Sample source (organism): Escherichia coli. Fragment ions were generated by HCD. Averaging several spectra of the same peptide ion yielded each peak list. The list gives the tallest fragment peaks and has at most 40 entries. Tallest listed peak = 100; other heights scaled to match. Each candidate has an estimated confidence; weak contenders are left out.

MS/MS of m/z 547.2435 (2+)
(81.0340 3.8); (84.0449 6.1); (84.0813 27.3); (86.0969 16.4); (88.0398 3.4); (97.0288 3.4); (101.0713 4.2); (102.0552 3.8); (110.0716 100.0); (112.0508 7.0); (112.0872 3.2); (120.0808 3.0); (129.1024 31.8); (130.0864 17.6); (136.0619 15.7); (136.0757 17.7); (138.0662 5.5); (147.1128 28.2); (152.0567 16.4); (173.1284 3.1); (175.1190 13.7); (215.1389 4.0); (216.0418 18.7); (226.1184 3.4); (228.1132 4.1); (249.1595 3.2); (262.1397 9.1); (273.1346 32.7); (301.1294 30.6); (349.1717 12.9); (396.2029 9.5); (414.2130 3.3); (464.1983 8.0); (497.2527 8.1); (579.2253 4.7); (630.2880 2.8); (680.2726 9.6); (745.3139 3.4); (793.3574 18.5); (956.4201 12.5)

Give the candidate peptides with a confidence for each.
HYLTDDSDK [almost certain, 99%]

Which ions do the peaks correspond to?
147.11 y1 | 262.14 y2 | 349.17 y3 | 464.20 y4 | 579.23 y5 | 680.27 y6 | 793.36 y7 | 956.42 y8 | 301.13 b2 | 414.21 b3 | 630.29 b5 | 745.31 b6 | 129.10 y1-H2O | 130.09 y1-NH3 | 396.20 b3-H2O | 497.25 b4-H2O | 273.13 a2 | 215.14 internal LT | 84.08 immonium K-NH3 | 86.10 immonium L/I | 88.04 immonium D | 110.07 immonium H | 136.08 immonium Y

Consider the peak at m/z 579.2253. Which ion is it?
It is y5 at m/z 579.2253: the last 5 residues (DDSDK), charge 1+.